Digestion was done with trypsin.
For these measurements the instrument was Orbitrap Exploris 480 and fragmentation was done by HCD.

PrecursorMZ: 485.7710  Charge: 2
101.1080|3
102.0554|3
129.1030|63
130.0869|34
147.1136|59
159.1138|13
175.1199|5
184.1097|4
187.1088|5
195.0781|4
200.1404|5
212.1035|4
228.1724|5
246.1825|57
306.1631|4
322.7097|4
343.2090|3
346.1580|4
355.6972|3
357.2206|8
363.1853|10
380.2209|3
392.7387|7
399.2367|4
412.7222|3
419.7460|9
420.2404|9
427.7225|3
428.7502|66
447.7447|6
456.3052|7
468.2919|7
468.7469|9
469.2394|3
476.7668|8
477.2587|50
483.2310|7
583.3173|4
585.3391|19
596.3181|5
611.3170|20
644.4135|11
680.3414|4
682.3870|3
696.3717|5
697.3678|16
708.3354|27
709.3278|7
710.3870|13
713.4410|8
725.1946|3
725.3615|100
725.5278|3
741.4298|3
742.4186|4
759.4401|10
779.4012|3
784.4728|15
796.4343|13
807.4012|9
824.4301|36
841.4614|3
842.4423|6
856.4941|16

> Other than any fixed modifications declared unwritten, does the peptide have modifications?
Modifications to report: none.

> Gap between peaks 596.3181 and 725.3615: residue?
The spacing of 129.0434 matches glutamate (E), whose residue mass is 129.0426.

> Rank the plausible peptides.
NPDRLEVK
Assignment confidence: 99%
Close rivals: none

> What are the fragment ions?
immonium K 101.1080 | immonium E 102.0554 | y(1)-H2O 129.1030 | y(1)-NH3 130.0869 | y(1) 147.1136 | a(2) 184.1097 | b(2)-NH3 195.0781 | b(2) 212.1035 | y(2)-H2O 228.1724 | y(2) 246.1825 | y(5)++ 322.7097 | b(6)++ 363.1853 | y(6)++ 380.2209 | RLE internal 399.2367 | b(7)++ 412.7222 | y(7)-H2O++ 419.7460 | y(7)-NH3++ 420.2404 | y(7)++ 428.7502 | parent-H2O++ 476.7668 | parent-NH3++ 477.2587 | b(4) 483.2310 | b(5) 596.3181 | PDRLE internal 611.3170 | y(5) 644.4135 | a(6) 697.3678 | b(6)-NH3 708.3354 | PDRLEV internal 710.3870 | b(6) 725.3615 | y(6)-H2O 741.4298 | y(6)-NH3 742.4186 | y(6) 759.4401 | a(7) 796.4343 | b(7)-NH3 807.4012 | b(7) 824.4301 | y(7) 856.4941

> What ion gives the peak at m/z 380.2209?
The peak at m/z 380.2209 is y(6)++: the last 6 residues (DRLEVK), charge 2+.

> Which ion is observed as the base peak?
m/z 725.3615 is identified as b(6), representing the first 6 residues (NPDRLE), charge 1+.

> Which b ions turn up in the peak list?
b2, b4, b5, b6 and b7.